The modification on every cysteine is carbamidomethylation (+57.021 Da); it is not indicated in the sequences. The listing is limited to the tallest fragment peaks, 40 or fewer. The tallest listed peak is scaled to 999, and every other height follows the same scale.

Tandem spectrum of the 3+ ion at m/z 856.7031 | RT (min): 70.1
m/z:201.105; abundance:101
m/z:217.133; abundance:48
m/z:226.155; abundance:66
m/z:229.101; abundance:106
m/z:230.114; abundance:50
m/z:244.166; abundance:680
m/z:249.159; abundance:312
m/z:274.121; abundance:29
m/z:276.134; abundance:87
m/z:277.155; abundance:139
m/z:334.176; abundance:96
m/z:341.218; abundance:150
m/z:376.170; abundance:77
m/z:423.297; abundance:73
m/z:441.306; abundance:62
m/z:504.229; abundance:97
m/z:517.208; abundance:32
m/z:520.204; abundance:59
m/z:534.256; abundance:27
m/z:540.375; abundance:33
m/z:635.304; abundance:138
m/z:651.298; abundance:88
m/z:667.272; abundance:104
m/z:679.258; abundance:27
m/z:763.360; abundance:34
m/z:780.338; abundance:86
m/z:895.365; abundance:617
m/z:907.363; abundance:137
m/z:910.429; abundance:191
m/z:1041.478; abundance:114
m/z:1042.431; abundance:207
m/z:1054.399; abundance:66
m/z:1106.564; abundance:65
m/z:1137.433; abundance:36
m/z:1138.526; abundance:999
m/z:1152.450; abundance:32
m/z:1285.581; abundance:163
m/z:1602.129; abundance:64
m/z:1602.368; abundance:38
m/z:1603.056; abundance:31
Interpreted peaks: y2 = 244.166; y5 = 635.304; y6 = 763.360; y7 = 910.429; y8 = 1041.478; y9 = 1138.526; y10 = 1285.581; b2 = 277.155; b3 = 334.176; b5 = 534.256; b8 = 907.363; b9 = 1054.399; y2-H2O = 226.155; b10-H2O = 1137.433; a2 = 249.159; int(PM-CO) = 201.105; int(PM) = 229.101; int(TQ) = 230.114; int(QF) = 276.134; int(FPM) = 376.170; int(QFPM) = 504.229; int(QFED) = 520.204; int(PMFQF) = 651.298; int(PMFQFE) = 780.338
Possible identities:
  IYGAEEEDM[Oxidation]TQFPMFQFEDPK 0.99
Modifications: oxidation on M9
Theoretical neutral mass: 2567.0872 Da
Precursor error: +0.1 ppm
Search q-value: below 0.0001
Source protein: ATP synthase-coupling factor 6, mitochondrial (A0A3Q0KUT8)
Species: Schistosoma mansoni
Precursor neutral mass: 2567.087 Da
Stretches of unproven order: I1-Y2, A4-E5, E6-D8, T10-Q11, F17-D19, P20-K21

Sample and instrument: The material is from Schistosoma mansoni. Sample conditions: material: esophageal fragment; time: adult, 45 days after mouse infection. Peptides were produced with trypsin as the protease.